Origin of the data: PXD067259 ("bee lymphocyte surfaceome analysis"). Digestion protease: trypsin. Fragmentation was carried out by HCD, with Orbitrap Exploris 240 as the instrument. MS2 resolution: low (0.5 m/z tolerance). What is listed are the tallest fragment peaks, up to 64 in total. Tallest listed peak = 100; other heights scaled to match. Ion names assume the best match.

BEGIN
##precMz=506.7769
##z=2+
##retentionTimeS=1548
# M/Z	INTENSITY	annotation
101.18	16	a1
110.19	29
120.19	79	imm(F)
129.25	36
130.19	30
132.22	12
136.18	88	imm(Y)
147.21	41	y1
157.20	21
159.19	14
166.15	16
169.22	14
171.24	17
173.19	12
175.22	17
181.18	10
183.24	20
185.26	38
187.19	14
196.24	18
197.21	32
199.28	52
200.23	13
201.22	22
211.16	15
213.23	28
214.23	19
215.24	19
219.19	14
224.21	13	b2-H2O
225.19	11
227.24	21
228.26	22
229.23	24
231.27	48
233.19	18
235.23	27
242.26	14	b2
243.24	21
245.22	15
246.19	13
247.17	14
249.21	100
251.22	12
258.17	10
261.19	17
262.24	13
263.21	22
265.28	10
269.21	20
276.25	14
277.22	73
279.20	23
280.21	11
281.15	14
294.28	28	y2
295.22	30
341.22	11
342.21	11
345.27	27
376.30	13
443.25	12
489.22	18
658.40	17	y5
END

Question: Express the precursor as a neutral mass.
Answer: 1011.539 Da, calculated as (m/z − 1.00728) × 2.

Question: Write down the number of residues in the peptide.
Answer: Peptide length = 8 residues.

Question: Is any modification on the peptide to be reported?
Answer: No reportable modification.

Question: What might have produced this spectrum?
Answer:
1) QLINSYFK | 95%

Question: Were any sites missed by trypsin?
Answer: Missed cleavages: none.

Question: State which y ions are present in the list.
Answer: y1, y2 and y5.

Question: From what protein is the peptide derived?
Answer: sphinganine-1-phosphate aldolase (551593, A0A7M7GS11), residues 11 to 18.